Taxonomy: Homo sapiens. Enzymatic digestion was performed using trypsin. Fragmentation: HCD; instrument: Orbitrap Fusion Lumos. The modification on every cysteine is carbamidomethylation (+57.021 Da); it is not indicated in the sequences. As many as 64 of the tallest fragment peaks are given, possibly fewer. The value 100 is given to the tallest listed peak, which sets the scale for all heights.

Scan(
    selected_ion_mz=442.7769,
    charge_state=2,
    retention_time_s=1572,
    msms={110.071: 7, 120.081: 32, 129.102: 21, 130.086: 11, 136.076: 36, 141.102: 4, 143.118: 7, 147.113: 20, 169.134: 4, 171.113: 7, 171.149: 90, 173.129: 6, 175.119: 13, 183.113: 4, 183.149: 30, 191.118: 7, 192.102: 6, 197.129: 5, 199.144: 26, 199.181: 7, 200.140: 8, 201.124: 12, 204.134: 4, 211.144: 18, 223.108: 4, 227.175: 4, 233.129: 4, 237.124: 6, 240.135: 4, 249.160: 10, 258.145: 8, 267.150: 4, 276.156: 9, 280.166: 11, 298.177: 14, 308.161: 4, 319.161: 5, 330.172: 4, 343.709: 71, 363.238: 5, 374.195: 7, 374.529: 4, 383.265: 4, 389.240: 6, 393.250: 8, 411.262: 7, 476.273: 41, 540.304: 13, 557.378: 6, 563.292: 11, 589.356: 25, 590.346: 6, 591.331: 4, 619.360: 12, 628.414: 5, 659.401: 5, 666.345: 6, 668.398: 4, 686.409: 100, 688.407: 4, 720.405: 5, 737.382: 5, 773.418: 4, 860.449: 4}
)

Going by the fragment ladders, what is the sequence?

At charge 2+, a precursor m/z of 442.7769 gives a neutral mass of 883.539 Da.

y series, C-terminal residue first, counted from water plus a proton (19.018):
y1 147.113: +128.095 = K
y2 276.156: +129.043 = E
y3 389.240: +113.084 = L/I
y4 476.273: +87.033 = S
y5 589.356: +113.083 = L/I
y6 686.409: +97.053 = P
How far from the last y ion to MH+? 198.14 = maybe V + V

These steps get as far as <198.14>PLSLEK, leaving the gaps open. L = Leu or Ile.

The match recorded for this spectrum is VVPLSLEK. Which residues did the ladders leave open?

198.14: VV, 198.137 by calculation
Whole peptide: calculated 883.538 Da, measured 883.539.

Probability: 99%
Peaks accounted for:
686.409  y6
171.149  a2
343.709  y6^2
476.273  y4
183.149  int. PL-28
199.144  b2
589.356  y5
129.102  y1-18
147.113  y1
211.144  int. PL
298.177  int. PLS
540.304  int. PLSLE
201.124  int. LS
130.086  y1-17
280.166  int. PLS-18
276.156  y2
258.145  y2-18
411.262  int. PLSL
389.240  y3
173.129  int. LS-28
197.129  int. VP
169.134  int. VP-28
668.398  y6-18
183.113  int. LS-18